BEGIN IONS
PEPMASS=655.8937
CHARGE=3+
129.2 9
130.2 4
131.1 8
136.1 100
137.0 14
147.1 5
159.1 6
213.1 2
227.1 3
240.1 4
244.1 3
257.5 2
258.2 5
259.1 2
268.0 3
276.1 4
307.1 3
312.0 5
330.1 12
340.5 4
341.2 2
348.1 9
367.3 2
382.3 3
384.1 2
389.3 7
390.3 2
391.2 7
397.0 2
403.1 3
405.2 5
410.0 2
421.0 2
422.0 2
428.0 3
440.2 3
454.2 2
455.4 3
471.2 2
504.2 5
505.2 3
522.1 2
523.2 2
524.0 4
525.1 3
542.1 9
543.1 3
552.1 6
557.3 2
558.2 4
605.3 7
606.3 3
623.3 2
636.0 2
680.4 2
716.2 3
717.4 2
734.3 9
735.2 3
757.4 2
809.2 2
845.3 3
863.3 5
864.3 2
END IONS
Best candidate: SAKDS(+79.97)AS(+79.97)S(+79.97)EEETDLEK
Reliability: leaning, 70%
Lower-ranked matches: S(+79.97)AKDSAS(+79.97)S(+79.97)EEETDLEK - doubtful, 25%
Same sequence; the site is what is uncertain.
Neutral mass: 1964.659 Da
Fragment annotation (first sequence): 147.1 (y1), 276.1 (y2), 389.3 (y3), 504.2 (y4), 605.3 (y5), 734.3 (y6), 863.3 (y7), 159.1 (b2), 845.3 (y7-H2O), 384.1 (b4-H2O), 471.2 (b5-H3PO4), 131.1 (a2), 390.3 (y3 13C), 606.3 (y5 13C), 735.2 (y6 13C), 864.3 (y7 13C)

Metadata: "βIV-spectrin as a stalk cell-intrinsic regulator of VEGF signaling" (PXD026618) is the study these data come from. Taxonomy: Mus musculus. Sample conditions: material: endothelial cells; extract: phosphopeptide enrichment, TiO2. Data were collected on Orbitrap Fusion Lumos. Fragments were measured at unit resolution, so match them within 0.5 m/z.